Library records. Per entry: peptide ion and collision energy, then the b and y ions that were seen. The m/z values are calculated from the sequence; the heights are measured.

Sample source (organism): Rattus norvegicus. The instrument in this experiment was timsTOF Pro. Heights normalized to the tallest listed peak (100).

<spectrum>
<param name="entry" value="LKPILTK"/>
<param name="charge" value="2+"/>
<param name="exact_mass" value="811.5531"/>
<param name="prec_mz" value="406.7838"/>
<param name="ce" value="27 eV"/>
<mz>242.186 248.160 339.239 361.245 452.323 474.329 565.407 571.381 666.455 699.476</mz>
<intensity>6 8 5 18 5 9 4 100 2 6</intensity>
<annotation>"b2" "y2" "b3" "y3" "b4" "y4" "b5" "y5" "b6" "y6"</annotation>
</spectrum>

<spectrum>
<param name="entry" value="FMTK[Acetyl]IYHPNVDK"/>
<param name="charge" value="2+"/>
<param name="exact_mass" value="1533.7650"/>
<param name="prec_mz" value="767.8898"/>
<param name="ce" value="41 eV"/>
<mz>262.140 279.116 361.208 380.164 475.251 550.269 572.304 663.353 709.363 826.417 872.426 963.476 985.510 1155.616 1256.663 1273.640 1387.704</mz>
<intensity>25 30 50 31 30 77 100 45 89 21 68 37 27 22 40 4 18</intensity>
<annotation>"y2" "b2" "y3" "b3" "y4" "b4" "y5" "b5" "y6" "b6" "y7" "b7" "y8" "y9" "y10" "b10" "y11"</annotation>
</spectrum>

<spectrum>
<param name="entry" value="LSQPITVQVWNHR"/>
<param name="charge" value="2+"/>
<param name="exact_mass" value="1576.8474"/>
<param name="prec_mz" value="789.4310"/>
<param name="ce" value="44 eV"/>
<mz>312.178 426.235 539.319 612.300 711.369 839.427 938.495 1039.543 1152.627 1152.641 1249.680</mz>
<intensity>40 48 56 71 57 34 100 33 31 46 31</intensity>
<annotation>"y2" "b4" "b5" "y4" "y5" "y6" "y7" "y8" "y9" "b10" "y10"</annotation>
</spectrum>

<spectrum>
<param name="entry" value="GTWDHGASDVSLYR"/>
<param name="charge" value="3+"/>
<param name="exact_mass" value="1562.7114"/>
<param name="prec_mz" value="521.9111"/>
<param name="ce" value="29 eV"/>
<mz>338.182 451.266 538.298 552.775 610.289 637.367 654.263 695.307 703.328 725.300 752.394 839.426 910.463 927.359 967.484 1113.460</mz>
<intensity>56 39 100 30 75 53 44 32 33 27 30 9 24 25 25 40</intensity>
<annotation>"y2" "y3" "y4" "y10^2" "y11^2" "y5" "b6" "b13^2" "y12^2" "b7" "y6" "y7" "y8" "b9" "y9" "b11"</annotation>
</spectrum>

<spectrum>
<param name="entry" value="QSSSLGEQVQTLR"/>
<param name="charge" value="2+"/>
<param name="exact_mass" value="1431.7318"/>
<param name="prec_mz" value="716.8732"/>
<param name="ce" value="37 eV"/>
<mz>216.098 389.251 517.309 560.267 616.378 744.436 873.479 916.437 930.500 1043.584 1130.616 1217.648 1304.680</mz>
<intensity>70 100 58 37 46 73 34 15 43 37 23 31 46</intensity>
<annotation>"b2" "y3" "y4" "b6" "y5" "y6" "y7" "b9" "y8" "y9" "y10" "y11" "y12"</annotation>
</spectrum>

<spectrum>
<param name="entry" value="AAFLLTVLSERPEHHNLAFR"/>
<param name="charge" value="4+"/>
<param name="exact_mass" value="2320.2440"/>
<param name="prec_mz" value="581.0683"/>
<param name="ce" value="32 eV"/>
<mz>379.209 403.234 447.738 620.352 638.837 703.358 746.874 803.416 852.950 894.469 903.474 960.016</mz>
<intensity>64 64 49 39 70 68 100 79 47 62 55 79</intensity>
<annotation>"y6^2" "b4" "y7^2" "y5" "y10^2" "y11^2" "y12^2" "y13^2" "y14^2" "y7" "y15^2" "y16^2"</annotation>
</spectrum>

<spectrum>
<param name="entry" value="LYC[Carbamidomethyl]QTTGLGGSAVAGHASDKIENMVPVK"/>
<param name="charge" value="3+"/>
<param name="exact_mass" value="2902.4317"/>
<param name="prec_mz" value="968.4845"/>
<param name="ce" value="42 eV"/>
<mz>277.155 437.185 442.302 565.244 666.292 767.339 816.428 824.361 937.445 984.004 1044.513 1069.057 1119.581 1170.105 1172.634 1209.557 1231.576 1234.134 1281.110 1314.149</mz>
<intensity>100 64 51 45 45 47 70 53 33 46 67 51 51 58 36 72 22 58 20 42</intensity>
<annotation>"b2" "b3" "y4" "b4" "b5" "b6" "y7" "b7" "b8" "y20^2" "b21^2" "y22^2" "y23^2" "y24^2" "y10" "b12" "b24^2" "y25^2" "b25^2" "y26^2"</annotation>
</spectrum>

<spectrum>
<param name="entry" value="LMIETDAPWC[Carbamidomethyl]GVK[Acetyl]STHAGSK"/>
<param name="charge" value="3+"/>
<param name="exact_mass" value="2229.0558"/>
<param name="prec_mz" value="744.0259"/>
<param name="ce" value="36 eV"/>
<mz>245.132 344.175 358.216 362.203 429.227 487.258 499.262 507.272 588.306 600.310 687.342 703.333 728.854 764.372 774.370 821.886 857.448 872.410 936.931 956.516 993.473 1013.537 1058.993 1173.568 1359.647 1456.700</mz>
<intensity>100 63 75 17 46 42 36 59 23 54 23 15 50 45 27 90 45 95 80 23 56 35 45 71 65 20</intensity>
<annotation>"b2" "y7^2" "b3" "y4" "y8^2" "b4" "y5" "y10^2" "b5" "y6" "y7" "b6" "y13^2" "y14^2" "b7" "y15^2" "y8" "y16^2" "y17^2" "y9" "y18^2" "y10" "y19^2" "y11" "y12" "y13"</annotation>
</spectrum>

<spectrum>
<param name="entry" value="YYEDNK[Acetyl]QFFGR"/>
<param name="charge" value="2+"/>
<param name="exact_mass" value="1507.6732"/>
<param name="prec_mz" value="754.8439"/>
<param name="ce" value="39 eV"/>
<mz>232.140 327.134 379.209 456.177 526.277 571.203 654.336 685.246 824.441 855.352 938.484 983.411 1053.511 1130.479 1182.554 1277.547 1345.617</mz>
<intensity>34 66 43 31 100 23 64 20 32 22 34 16 43 7 47 9 16</intensity>
<annotation>"y2" "b2" "y3" "b3" "y4" "b4" "y5" "b5" "y6" "b6" "y7" "b7" "y8" "b8" "y9" "b9" "y10"</annotation>
</spectrum>

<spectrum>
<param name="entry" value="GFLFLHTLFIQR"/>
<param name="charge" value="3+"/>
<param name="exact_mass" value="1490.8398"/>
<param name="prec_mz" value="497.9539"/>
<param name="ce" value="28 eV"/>
<mz>416.262 457.764 514.306 563.330 587.840 644.382 676.414 777.462 914.521 1027.605</mz>
<intensity>88 54 82 56 93 100 23 27 9 68</intensity>
<annotation>"y3" "y7^2" "y8^2" "y4" "y9^2" "y10^2" "y5" "y6" "y7" "y8"</annotation>
</spectrum>

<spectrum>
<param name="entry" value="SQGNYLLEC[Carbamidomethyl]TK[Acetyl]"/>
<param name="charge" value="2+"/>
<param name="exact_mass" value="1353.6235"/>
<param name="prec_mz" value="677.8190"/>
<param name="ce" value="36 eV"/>
<mz>290.171 450.202 550.226 579.244 663.310 692.328 776.394 805.412 905.436 968.476 1065.467 1166.515</mz>
<intensity>77 67 63 91 41 80 46 100 30 72 33 48</intensity>
<annotation>"y2" "y3" "b5" "y4" "b6" "y5" "b7" "y6" "b8" "y7" "b9" "b10"</annotation>
</spectrum>

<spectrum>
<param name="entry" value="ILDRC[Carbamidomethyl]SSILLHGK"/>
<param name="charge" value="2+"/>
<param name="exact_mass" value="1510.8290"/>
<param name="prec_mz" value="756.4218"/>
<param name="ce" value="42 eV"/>
<mz>341.193 342.202 454.277 567.361 658.334 680.445 832.398 854.509 945.482 1058.566 1171.650 1308.709</mz>
<intensity>72 38 69 37 32 9 48 17 72 24 100 55</intensity>
<annotation>"y3" "b3" "y4" "y5" "b5" "y6" "b7" "y8" "b8" "b9" "b10" "b11"</annotation>
</spectrum>